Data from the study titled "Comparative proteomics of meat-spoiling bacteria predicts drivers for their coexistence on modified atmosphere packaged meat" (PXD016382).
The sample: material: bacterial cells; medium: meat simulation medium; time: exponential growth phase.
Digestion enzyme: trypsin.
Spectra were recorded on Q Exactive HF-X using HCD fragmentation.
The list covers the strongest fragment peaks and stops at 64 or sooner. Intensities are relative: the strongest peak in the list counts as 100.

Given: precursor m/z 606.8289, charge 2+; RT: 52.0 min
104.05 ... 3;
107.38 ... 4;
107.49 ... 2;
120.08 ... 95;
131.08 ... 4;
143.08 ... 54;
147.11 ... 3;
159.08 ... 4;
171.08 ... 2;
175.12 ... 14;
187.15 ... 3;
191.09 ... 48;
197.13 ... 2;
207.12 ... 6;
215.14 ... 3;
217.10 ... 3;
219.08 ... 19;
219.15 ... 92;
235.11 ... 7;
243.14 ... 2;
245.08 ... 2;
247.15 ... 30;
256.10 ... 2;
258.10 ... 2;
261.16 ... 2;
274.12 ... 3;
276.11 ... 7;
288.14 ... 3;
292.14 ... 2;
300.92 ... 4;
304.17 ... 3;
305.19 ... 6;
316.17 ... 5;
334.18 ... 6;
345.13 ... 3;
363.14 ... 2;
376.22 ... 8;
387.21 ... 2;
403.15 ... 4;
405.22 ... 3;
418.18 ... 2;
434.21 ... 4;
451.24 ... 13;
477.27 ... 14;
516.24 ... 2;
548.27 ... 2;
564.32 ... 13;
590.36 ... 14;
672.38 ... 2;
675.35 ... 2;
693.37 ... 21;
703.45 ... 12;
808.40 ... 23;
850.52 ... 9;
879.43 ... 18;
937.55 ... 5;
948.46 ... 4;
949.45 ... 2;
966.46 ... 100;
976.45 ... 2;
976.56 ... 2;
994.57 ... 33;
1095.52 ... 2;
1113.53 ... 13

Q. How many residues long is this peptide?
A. The peptide is 12 residues long.

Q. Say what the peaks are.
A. 104.05 immonium M | 120.08 immonium F | 147.11 y1 | 191.09 a2 | 219.08 b2 | 258.10 b3-H2O | 274.12 internal-GSF-H2O | 276.11 b3 | 292.14 internal-GSF | 305.19 y3 | 345.13 b4-H2O | 363.14 b4 | 376.22 y4 | 405.22 internal-GSFL | 477.27 y5 | 590.36 y6 | 703.45 y7 | 850.52 y8 | 937.55 y9 | 976.56 y10-H2O | 994.57 y10

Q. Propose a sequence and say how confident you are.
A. SMGSFLLTAGTK [confident, 99%]

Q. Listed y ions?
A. y1, y3, y4, y5, y6, y7, y8, y9 and y10.

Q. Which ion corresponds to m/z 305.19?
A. m/z 305.19 is identified as y3, representing the last 3 residues (GTK), charge 1+.